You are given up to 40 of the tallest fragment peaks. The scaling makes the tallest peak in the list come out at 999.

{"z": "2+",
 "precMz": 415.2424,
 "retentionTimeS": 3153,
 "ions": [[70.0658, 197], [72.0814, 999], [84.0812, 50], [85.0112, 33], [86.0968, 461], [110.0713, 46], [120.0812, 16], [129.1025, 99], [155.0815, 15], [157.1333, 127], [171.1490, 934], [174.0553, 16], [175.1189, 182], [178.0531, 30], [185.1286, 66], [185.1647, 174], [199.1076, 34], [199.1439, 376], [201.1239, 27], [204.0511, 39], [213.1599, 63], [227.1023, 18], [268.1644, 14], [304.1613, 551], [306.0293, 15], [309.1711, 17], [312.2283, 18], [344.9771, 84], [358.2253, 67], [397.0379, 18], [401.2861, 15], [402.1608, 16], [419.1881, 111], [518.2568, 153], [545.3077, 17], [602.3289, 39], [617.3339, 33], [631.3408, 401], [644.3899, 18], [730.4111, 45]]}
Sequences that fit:
* VVLVDER 99%
PTMs: none; Molecular formula: C36H64N10O12; Monoisotopic mass: 828.4705 Da; Precursor error: -0.3 ppm; Share of listed intensity explained: 80%; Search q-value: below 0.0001; Protein's organism: Pseudomonas aeruginosa; Observed mass: 828.470 Da; Stretches of unproven order: none
Identified fragments:
m/z 72.0814: imm V
m/z 171.1490: a2
m/z 304.1613: y2
m/z 86.0968: imm L/I
m/z 631.3408: y5
m/z 199.1439: b2
m/z 175.1189: y1
m/z 185.1647: int. VL-CO
m/z 518.2568: y4
m/z 419.1881: y3
m/z 213.1599: int. VL
m/z 730.4111: y6
m/z 312.2283: b3
m/z 402.1608: y3-NH3

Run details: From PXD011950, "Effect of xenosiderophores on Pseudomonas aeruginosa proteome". The sample was taken from Pseudomonas aeruginosa PAO1. Recorded for this sample: strain: PAO1; material: cell lysate; medium: iron-starvation medium. Protease for the digest: trypsin. Acquisition instrument: Q Exactive.